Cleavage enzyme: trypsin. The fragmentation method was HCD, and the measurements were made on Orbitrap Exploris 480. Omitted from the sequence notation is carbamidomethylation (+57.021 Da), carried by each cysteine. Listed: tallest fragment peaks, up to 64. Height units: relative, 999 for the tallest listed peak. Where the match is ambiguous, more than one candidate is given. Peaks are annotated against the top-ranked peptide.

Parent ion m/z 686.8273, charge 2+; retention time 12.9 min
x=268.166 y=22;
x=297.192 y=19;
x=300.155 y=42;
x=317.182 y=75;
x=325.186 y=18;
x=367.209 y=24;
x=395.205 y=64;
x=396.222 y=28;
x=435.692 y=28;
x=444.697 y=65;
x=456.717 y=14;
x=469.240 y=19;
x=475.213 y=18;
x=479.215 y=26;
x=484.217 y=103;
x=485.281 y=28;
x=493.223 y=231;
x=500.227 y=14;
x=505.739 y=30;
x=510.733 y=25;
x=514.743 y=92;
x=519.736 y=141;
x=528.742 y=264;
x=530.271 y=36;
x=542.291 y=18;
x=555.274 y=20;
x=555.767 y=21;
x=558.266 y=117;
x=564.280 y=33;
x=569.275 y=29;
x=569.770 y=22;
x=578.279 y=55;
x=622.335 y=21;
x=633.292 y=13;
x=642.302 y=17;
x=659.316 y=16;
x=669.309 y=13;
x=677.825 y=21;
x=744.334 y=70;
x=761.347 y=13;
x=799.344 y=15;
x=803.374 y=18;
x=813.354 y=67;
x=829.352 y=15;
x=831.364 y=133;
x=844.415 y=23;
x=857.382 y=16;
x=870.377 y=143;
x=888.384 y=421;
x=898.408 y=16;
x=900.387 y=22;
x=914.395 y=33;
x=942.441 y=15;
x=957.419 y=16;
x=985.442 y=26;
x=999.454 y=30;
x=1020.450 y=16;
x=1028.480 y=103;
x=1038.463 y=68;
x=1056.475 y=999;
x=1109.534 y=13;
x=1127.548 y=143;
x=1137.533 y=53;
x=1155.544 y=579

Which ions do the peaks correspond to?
[(268.17, "int PAV"), (300.16, "y(3)-NH3"), (317.18, "y(3)"), (325.19, "int GPAV"), (367.21, "a(4)"), (395.21, "b(4)"), (396.22, "int PAVQ"), (435.69, "b(9)-H2O++"), (444.70, "b(9)++"), (484.22, "b(10)-H2O++"), (493.22, "b(10)++"), (519.74, "b(11)-H2O++"), (528.74, "b(11)++"), (530.27, "a(5)"), (542.29, "y(6)"), (558.27, "b(5)"), (569.28, "b(12)-H2O++"), (578.28, "b(12)++"), (633.29, "b(13)-H2O++"), (642.30, "b(13)++"), (669.31, "b(6)-H2O"), (677.83, "precursor-H2O++"), (744.33, "b(7)"), (803.37, "a(8)"), (813.35, "b(8)-H2O"), (831.36, "b(8)"), (870.38, "b(9)-H2O"), (888.38, "b(9)"), (985.44, "b(10)"), (1028.48, "a(11)"), (1038.46, "b(11)-H2O"), (1056.48, "b(11)"), (1127.55, "a(12)"), (1137.53, "b(12)-H2O"), (1155.54, "b(12)")]

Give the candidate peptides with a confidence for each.
  GVTHYEGSGPAVQA: 0.99

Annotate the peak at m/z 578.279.
m/z 578.279: b(12)++, the first 12 residues (GVTHYEGSGPAV), charge 2+.

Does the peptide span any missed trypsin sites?
Missed sites: 0.